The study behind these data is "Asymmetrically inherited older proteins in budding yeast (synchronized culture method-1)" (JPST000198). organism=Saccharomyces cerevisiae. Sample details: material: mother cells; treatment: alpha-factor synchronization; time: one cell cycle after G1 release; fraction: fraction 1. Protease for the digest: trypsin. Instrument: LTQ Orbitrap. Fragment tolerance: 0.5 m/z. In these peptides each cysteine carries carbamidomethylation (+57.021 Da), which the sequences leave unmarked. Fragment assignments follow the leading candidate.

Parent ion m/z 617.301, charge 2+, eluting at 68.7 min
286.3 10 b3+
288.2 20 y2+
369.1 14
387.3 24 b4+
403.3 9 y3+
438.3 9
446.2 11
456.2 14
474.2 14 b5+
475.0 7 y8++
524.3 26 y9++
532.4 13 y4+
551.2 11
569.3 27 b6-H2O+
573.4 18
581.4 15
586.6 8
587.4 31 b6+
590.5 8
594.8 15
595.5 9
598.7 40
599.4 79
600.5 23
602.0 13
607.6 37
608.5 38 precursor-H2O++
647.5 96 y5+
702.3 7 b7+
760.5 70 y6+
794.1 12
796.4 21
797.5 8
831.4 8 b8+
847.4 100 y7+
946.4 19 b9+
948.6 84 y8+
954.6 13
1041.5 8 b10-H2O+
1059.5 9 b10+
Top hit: ADVTSLDEDLR
Certainty: high, 99%
Alternative assignments: none found
Modifications: none
Elemental formula: C50H84N14O22
Monoisotopic mass: 1232.5885 Da
Bond coverage: 9 of 10
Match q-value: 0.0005
Source protein: Transgelin (SCP1, Q08873)
Position in protein: 7-17
Species: Saccharomyces cerevisiae